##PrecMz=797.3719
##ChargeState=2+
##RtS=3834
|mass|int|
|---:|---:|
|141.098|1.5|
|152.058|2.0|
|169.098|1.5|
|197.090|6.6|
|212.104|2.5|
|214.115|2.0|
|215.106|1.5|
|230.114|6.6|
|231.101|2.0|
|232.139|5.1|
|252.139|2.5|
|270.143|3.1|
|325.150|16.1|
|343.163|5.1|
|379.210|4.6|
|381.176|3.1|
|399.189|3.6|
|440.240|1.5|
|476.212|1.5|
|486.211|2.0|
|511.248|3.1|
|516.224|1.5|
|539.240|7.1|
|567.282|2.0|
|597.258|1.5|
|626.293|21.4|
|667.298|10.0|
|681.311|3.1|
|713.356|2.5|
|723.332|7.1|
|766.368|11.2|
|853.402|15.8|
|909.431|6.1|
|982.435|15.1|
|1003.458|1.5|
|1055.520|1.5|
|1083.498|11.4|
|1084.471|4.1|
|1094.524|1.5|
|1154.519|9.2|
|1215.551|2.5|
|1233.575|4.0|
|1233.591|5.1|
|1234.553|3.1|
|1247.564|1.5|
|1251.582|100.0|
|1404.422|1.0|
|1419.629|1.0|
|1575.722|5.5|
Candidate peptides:
- (+42.01)-ATQPATESVQC(+57.02)FGR - confident, 99%
Chemical formula: C66H104N20O24S; Calculated mass: 1592.7253 Da; Precursor error: +2.5 ppm; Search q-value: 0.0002; Order taken from the database: A1-T2
Fragment annotation: y2 = 232.139; y3 = 379.210; y4 = 539.240; y5 = 667.298; y6 = 766.368; y7 = 853.402; y8 = 982.435; y9 = 1083.498; y10 = 1154.519; y11 = 1251.582; y11++ = 626.293; b2 = 215.106; b3 = 343.163; b5 = 511.248; b10 = 1055.520; b11 = 1215.551; b13 = 1419.629; y11-H2O = 1233.575; y11-NH3 = 1234.553; y12-H2O++ = 681.311; b2-H2O = 197.090; b3-H2O = 325.150; b7-H2O = 723.332; b9-H2O = 909.431; internal PA = 169.098; internal TQ-H2O = 212.104; internal TQ = 230.114; internal PATE = 399.189

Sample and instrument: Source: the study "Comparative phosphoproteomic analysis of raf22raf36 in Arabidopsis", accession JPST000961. Source organism: Arabidopsis thaliana. Digestion was done with trypsin. Acquisition was done on TripleTOF 5600.